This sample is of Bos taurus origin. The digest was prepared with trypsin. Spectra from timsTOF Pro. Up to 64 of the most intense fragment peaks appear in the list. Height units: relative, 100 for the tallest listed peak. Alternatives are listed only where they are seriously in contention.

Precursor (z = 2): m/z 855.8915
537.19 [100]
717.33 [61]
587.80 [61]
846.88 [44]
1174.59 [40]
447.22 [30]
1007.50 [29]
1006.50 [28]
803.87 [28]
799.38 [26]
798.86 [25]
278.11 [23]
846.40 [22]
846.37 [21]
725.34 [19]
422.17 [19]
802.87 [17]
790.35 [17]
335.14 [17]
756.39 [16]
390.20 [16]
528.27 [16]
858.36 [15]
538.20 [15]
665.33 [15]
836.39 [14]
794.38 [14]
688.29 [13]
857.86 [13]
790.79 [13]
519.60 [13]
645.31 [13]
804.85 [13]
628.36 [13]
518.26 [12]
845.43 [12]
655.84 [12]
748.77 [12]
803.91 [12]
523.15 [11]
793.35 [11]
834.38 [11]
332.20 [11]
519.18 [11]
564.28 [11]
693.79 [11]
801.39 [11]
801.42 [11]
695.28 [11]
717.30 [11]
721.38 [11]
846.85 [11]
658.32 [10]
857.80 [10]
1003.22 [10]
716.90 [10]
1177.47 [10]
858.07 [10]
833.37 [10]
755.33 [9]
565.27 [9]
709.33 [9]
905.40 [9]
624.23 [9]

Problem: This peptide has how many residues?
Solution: 17 amino acid residues.

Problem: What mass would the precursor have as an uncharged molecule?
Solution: 1709.768 Da, from (m/z − 1.00728) × 2.

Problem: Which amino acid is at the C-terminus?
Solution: K, that is, lysine.

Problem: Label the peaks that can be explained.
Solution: y3 390.20 | y4 447.22 | y5 518.26 | y6 665.33 | y10 1006.50 | y12 1174.59 | y12 2+ 587.80 | y13 2+ 645.31 | y15 2+ 717.33 | y16 2+ 798.86 | b2 278.11 | b3 335.14 | b4 422.17 | b5 537.19 | y16-NH3 2+ 790.35 | b5-H2O 519.18 | prec-H2O 2+ 846.88 | internal-LFA 332.20 | y10 M+1 1007.50

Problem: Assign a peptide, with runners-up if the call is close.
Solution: NYGSDPAGGNLFAGNEK
Posterior probability: 0.99
Other candidates: none close

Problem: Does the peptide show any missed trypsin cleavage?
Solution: Zero.